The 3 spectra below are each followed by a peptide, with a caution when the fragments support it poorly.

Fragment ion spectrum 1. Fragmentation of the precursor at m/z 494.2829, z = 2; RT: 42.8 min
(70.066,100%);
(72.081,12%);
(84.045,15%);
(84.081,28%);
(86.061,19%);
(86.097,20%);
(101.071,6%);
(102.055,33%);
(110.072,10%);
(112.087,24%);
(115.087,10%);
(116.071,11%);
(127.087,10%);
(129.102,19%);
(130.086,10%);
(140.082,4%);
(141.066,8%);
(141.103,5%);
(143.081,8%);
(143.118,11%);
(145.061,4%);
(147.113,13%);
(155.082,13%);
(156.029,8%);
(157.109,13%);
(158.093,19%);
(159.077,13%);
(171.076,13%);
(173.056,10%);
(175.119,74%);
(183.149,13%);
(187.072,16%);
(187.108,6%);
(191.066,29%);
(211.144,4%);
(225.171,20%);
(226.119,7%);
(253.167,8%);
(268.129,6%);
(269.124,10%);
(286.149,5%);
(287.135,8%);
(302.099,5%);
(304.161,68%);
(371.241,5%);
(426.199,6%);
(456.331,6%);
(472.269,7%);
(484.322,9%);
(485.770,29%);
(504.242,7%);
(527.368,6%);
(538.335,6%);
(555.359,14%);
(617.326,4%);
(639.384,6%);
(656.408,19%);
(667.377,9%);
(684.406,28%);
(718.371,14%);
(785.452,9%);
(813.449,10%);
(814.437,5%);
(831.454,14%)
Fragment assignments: 84.045 -> imm E-H2O, 86.097 -> imm L/I, 102.055 -> imm E, 112.087 -> imm R-NH3, 157.109 -> y1-H2O, 158.093 -> y1-NH3, 175.119 -> y1, 269.124 -> b2-NH3, 286.149 -> b2, 371.241 -> a3, 485.770 -> precursor-NH3 2+, 684.406 -> y6-H2O, 785.452 -> a7, 813.449 -> b7, 814.437 -> y7-NH3, 831.454 -> y7
Peptide candidates:
* RELELTAR [0.90]
Calculated monoisotopic mass: 986.5509 Da
Organism: Homo sapiens

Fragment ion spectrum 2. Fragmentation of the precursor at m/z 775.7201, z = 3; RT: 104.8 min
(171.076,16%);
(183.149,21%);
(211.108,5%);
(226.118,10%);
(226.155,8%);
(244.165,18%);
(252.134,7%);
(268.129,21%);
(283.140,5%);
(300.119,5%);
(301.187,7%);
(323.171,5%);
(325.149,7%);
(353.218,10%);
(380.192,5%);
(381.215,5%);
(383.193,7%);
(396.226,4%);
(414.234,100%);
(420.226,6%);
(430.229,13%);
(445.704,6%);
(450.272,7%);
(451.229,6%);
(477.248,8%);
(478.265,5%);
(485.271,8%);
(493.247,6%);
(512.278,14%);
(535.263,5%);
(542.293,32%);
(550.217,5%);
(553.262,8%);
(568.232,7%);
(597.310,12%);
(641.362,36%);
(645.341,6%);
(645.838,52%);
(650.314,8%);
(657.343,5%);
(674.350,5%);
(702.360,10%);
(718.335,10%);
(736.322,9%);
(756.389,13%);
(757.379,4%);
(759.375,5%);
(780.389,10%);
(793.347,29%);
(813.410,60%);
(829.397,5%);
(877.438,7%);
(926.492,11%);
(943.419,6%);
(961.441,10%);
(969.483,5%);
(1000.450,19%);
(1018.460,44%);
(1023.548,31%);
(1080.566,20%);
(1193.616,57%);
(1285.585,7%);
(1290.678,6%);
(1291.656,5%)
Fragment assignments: no ion series assigned
Peptide candidates: unknown

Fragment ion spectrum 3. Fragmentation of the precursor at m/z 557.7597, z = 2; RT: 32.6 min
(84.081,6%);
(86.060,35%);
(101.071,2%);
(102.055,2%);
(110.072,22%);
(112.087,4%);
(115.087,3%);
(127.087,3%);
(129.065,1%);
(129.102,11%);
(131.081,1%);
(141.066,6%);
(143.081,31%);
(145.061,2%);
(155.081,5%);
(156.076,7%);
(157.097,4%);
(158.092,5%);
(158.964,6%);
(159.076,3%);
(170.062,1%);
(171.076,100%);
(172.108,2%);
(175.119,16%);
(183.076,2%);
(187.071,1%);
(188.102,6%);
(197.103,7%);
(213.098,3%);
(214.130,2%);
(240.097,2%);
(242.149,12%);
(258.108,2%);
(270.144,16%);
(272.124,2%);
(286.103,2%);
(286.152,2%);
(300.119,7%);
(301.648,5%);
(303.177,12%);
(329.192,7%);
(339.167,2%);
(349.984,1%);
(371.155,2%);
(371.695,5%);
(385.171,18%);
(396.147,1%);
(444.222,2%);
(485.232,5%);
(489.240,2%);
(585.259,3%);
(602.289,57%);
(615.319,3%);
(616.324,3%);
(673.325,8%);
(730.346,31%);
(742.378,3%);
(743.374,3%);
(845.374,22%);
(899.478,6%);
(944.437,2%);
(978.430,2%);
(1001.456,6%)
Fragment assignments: no ion series assigned
Peptide candidates: no peptide assigned

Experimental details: The sample analysed here came from Homo sapiens. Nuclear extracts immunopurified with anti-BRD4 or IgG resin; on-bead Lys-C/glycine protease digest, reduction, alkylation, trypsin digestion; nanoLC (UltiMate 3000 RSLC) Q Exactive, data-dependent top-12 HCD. Conditions of this sample: strain: MV4-11; material: nuclear extract of leukemia cells; treatment: IgG control pull-down; extract: BRD4 immunopurification, on-bead digest. Cleavage enzyme: trypsin. Mass spectrometer Q Exactive, fragmentation HCD.